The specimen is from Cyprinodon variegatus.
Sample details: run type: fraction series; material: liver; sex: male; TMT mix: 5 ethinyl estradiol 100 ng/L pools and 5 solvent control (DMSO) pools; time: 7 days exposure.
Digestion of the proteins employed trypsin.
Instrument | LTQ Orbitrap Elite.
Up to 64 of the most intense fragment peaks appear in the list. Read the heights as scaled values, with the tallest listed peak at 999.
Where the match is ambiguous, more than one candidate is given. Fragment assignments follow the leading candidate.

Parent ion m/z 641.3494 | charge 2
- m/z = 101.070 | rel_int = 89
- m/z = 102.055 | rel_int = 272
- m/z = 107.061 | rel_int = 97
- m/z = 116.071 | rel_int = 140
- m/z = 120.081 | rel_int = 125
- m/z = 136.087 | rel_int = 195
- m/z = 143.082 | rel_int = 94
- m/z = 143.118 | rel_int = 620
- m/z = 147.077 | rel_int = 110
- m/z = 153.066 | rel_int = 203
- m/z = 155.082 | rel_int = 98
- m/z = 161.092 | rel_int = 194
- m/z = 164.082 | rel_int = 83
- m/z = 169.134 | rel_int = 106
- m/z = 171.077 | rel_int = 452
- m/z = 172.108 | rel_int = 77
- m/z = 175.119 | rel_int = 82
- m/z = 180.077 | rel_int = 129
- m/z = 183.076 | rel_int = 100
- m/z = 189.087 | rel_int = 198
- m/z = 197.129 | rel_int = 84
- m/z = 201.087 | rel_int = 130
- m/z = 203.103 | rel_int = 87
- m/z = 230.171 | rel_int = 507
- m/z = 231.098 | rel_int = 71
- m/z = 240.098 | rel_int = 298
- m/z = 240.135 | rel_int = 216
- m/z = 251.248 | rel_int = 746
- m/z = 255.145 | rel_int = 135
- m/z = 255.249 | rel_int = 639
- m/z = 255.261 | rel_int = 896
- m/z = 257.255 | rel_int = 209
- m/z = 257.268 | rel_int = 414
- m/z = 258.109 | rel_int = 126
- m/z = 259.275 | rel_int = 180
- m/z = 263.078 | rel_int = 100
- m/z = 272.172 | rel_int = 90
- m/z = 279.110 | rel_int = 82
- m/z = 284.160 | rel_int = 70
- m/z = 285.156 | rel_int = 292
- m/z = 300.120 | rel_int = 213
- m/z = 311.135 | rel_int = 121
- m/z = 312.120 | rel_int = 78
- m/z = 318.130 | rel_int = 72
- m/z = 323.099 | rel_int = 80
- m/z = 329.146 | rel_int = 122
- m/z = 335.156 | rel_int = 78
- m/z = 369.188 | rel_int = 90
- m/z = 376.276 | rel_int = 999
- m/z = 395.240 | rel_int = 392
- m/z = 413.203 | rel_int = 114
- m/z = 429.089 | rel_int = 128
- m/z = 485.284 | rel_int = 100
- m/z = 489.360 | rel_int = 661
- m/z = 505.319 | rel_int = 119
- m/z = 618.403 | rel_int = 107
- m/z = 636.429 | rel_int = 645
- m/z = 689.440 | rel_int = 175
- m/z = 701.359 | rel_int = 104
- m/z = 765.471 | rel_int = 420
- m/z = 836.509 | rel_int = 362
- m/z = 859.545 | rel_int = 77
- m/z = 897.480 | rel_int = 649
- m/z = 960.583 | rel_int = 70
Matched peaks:
376.276  y(1) +K(+229.16)
489.360  y(2) +L
636.429  y(3) +F
765.471  y(4) +E
836.509  y(5) +A
189.087  b(2) +ST
318.130  b(3) +E
171.077  b(2)-18
300.120  b(3)-18
161.092  a(2)
311.135  int. EQA-18
329.146  int. EQA
101.070  Imm-Q
102.055  Imm-E
120.081  Imm-F
230.171  whole tag
Suggested sequence: STEQAEFLK(+229.16)
ID confidence: very strong, 99%
Mods: a TMT 6/10/11-plex tag on K9; Formula: C54[13C]4H93N12[15N]O19; Cleavages seen: 7 of 8; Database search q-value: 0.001; Measured neutral mass: 1280.684 Da; Order not fixed by the main ion series: S1-T2